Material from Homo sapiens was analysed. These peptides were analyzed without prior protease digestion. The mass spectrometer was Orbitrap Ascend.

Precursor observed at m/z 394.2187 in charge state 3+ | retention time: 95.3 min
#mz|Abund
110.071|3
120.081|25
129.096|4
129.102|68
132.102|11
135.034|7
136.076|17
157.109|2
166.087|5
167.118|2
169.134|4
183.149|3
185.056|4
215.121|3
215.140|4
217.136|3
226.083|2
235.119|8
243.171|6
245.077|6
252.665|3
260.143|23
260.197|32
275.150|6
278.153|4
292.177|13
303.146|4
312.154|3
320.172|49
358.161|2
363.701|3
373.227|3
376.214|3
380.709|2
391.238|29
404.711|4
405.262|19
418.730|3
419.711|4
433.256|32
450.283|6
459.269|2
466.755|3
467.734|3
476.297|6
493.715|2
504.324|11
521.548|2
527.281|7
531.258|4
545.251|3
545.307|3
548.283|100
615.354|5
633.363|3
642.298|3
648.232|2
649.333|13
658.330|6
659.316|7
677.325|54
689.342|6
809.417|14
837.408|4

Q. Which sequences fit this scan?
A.
1) RYLDELMKL	99%

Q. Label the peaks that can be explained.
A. 132.102 y1 +L, 260.197 y2 +K, 391.238 y3 +M, 504.324 y4 +L, 252.665 y4 2+, 633.363 y5 +E, 320.172 b2 +RY, 433.256 b3 +L, 548.283 b4 +D, 677.325 b5 +E, 243.171 y2-NH3, 373.227 y3-H2O, 615.354 y5-H2O, 303.146 b2-NH3, 531.258 b4-NH3, 659.316 b5-H2O, 292.177 a2, 405.262 a3, 649.333 a5, 245.077 int(DE), 260.143 int(MK), 358.161 int(LDE), 136.076 imm(Y)

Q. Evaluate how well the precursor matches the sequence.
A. The computed m/z is 394.2180; the error is therefore +1.8 ppm.

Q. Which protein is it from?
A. Ras GTPase-activating-like protein IQGAP1 (IQGAP1, P46940), residues 496 to 504.